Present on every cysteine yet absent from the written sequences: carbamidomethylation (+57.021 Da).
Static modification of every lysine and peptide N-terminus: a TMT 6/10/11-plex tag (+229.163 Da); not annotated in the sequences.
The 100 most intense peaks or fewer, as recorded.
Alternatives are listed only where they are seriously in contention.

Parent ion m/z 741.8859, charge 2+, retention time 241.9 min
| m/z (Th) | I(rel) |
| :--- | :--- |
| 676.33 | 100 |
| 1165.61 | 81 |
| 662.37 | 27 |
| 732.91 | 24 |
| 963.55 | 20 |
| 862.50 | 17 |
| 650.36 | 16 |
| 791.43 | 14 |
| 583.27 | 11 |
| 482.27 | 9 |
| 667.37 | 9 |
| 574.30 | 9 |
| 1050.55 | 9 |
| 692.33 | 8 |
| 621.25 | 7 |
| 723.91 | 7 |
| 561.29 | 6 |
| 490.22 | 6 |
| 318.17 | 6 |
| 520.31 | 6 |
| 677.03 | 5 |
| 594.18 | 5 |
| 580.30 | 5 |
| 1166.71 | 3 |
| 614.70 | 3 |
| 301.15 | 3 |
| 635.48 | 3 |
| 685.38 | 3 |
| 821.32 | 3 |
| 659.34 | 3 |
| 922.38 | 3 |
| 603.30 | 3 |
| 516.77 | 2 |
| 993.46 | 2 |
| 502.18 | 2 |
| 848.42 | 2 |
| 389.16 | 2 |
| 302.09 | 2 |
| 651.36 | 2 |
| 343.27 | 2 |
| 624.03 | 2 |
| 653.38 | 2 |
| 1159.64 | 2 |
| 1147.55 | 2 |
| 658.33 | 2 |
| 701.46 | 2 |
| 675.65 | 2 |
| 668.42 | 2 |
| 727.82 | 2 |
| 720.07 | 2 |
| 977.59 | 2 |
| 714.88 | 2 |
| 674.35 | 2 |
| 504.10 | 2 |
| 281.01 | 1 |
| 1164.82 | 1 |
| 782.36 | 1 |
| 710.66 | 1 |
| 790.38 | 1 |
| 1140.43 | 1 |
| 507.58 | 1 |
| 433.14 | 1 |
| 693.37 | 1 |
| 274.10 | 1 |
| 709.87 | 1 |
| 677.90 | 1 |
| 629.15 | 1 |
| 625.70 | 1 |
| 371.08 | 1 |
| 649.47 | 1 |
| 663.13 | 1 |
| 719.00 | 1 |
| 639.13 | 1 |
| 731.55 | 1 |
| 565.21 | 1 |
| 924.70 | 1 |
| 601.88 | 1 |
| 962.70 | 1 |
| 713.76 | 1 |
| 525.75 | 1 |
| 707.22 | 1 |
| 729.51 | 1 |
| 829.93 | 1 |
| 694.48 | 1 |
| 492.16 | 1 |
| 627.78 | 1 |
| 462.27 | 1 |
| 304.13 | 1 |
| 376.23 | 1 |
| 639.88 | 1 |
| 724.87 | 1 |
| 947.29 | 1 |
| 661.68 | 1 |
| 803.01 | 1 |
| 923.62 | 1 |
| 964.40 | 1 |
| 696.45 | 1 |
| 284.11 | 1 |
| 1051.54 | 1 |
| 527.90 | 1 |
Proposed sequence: LFATEATSDWL - near certain, 99%
Modified residues: only the fixed ones
Elemental formula: C66[13C]4H104N13[15N]O21
Calculated mass: 1481.7605 Da
Share of listed intensity explained: 49%
Backbone bonds with an ion: 9 of 10
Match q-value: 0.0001
Protein's organism: Rattus norvegicus
Order not fixed by the main ion series: W10-L11
Annotation:
m/z 1165.61: b9
m/z 662.37: b4
m/z 732.91: prec-H2O^2
m/z 963.55: b7
m/z 862.50: b6
m/z 791.43: b5
m/z 1050.55: b8
m/z 692.33: y6
m/z 621.25: y5
m/z 561.29: b3
m/z 490.22: b2
m/z 318.17: y2
m/z 520.31: y4
m/z 1166.71: b9 13C
m/z 301.15: y2-NH3
m/z 821.32: y7
m/z 922.38: y8
m/z 603.30: y5-H2O
m/z 993.46: y9
m/z 502.18: y4-H2O
m/z 343.27: b1
m/z 693.37: y6 13C
m/z 964.40: b7 13C
m/z 1051.54: b8 13C

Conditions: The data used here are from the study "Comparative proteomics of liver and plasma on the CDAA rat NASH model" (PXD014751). Sample source (organism): Rattus norvegicus. Recorded for this sample: strain: Han Wistar (RjHan:WI); time: 12 weeks on diet; diet: CDAA and CSAA animals mixed in one TMT plex. The protease here was trypsin. Spectra were acquired by CID fragmentation; the instrument was Orbitrap Fusion Lumos. Low-resolution MS/MS; allow 0.5 m/z on fragment masses.